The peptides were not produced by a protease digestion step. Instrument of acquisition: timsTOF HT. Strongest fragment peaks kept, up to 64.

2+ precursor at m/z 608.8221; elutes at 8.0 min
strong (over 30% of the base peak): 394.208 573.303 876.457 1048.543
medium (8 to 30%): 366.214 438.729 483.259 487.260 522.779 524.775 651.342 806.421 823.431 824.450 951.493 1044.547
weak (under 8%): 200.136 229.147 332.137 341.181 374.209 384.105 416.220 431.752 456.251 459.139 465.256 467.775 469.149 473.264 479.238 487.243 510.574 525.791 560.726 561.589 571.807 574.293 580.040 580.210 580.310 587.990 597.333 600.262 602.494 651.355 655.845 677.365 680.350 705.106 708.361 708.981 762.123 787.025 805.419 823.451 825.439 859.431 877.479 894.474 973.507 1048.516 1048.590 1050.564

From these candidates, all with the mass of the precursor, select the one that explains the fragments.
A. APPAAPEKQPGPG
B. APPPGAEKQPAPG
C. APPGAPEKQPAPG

APPGAPEKQPAPG (C). Number of matched b and y ions: 6 for A, 12 for B and 15 for C.

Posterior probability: 0.99
Assigned peaks:
* 341.181 = y4
* 366.214 = a5
* 394.208 = b5
* 438.729 = b9^2
* 483.259 = int(PEKQ)
* 487.260 = b10^2
* 522.779 = b11^2
* 524.775 = y11^2
* 573.303 = y12^2
* 580.310 = y6-NH3
* 597.333 = y6
* 651.342 = int(PEKQPA)
* 708.361 = y7-H2O
* 805.419 = y8-H2O
* 823.431 = y8
* 859.431 = b9-NH3
* 876.457 = b9
* 894.474 = y9
* 951.493 = y10
* 973.507 = b10
* 1044.547 = b11
* 1048.543 = y11